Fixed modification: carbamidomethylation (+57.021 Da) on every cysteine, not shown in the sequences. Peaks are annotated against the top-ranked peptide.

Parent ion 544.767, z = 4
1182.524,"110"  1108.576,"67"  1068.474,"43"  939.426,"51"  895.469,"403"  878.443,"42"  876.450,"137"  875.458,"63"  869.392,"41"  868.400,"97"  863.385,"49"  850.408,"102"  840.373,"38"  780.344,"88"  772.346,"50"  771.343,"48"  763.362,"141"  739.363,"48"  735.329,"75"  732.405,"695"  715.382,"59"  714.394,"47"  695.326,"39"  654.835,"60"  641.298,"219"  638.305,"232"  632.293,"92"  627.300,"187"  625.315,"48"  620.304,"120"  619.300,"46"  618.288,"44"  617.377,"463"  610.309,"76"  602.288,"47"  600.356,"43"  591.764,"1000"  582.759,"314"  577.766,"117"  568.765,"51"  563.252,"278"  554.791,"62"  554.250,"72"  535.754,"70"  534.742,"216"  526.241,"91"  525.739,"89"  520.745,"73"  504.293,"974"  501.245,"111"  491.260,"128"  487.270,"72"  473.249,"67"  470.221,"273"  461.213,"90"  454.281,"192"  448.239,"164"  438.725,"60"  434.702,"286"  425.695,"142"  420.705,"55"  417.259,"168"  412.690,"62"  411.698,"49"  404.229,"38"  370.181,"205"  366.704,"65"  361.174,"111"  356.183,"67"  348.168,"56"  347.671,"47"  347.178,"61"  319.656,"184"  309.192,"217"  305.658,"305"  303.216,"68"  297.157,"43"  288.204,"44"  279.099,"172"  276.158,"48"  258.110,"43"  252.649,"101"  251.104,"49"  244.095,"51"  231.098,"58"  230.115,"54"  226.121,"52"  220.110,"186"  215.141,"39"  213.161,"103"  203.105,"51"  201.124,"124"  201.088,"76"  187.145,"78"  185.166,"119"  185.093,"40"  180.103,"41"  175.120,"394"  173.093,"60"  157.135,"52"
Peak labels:
ion	m/z
y_1 +R	175.120
y_2 +K	303.216
y_3 +N	417.259
y_4 +S	504.293
y_4++	252.649
y_5 +I	617.377
y_5++	309.192
y_6 +D	732.405
y_6++	366.704
y_7 +Y	895.469
y_7++	448.239
y_10 +GGV	1108.576
y_10++	554.791
y_12++ +AE	654.835
y_16+++	602.288
b_5	501.245
b_6 +H	638.305
b_6++	319.656
b_7++ +T	370.181
b_8 +E	868.400
b_8++	434.702
b_9 +A	939.426
b_9++	470.221
b_10 +E	1068.474
b_10++	534.742
b_11++ +G	563.252
b_12 +G	1182.524
b_12++	591.764
b_13++ +V	641.298
b_15++ +YD	780.344
y_4-NH3	487.270
y_5-NH3	600.356
y_6-H2O	714.394
y_6-NH3	715.382
y_7-NH3	878.443
y_11-H2O++	610.309
b_7-H2O++	361.174
b_8-H2O++	425.695
b_9-H2O++	461.213
b_10-H2O++	525.739
b_11-H2O++	554.250
b_12-H2O++	582.759
b_13-H2O++	632.293
b_15-H2O++	771.343
a_5	473.249
EA-CO internal	173.093
EA internal	201.088
IS internal	201.124
TE-CO internal	203.105
TE internal	231.098
EGG internal	244.095
YD-CO internal	251.104
AEG internal	258.110
YD internal	279.099
b_10-H2O++ isotope	526.241
Proposed peptide: GTRGEHTEAEGGVYDISNKR [very strong]
Chemical formula: C89H142N30O34
Calculated mass: 2175.0305 Da
Share of listed intensity explained: 73%
Neutral mass: 2175.039 Da
Order not fixed by the main ion series: G1-G4

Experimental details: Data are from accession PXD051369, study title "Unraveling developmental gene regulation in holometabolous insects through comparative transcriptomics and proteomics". The sample comes from Bombyx mori. Digestion enzyme: trypsin. Instrument: Orbitrap Exploris 480; fragmentation: HCD.